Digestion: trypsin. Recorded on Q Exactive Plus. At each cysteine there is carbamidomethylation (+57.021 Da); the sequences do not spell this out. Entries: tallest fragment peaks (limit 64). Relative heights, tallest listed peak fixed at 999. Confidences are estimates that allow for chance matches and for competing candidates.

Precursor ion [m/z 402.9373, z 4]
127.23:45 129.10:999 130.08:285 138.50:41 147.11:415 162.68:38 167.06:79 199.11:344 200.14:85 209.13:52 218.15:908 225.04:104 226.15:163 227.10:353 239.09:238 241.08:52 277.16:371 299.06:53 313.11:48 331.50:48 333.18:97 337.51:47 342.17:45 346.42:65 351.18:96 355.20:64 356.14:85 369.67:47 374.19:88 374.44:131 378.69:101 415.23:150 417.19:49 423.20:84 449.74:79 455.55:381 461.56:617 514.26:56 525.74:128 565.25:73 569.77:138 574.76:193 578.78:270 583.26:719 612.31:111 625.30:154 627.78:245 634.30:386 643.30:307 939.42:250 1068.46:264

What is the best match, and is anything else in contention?
- KPEEES[Phospho]PRKDDAK, 0.99

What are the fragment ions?
129.10 = y1-H2O, 130.08 = y1-NH3, 147.11 = y1, 200.14 = y2-H2O, 209.13 = b2-NH3, 218.15 = y2, 226.15 = b2, 277.16 = y7^3, 333.18 = y3, 355.20 = b3, 356.14 = internal PEE, 415.23 = y7^2, 449.74 = y8-H3PO4^2, 514.26 = y9-H3PO4^2, 578.78 = y10-H3PO4^2, 612.31 = internal PRKDD, 643.30 = y11-H3PO4^2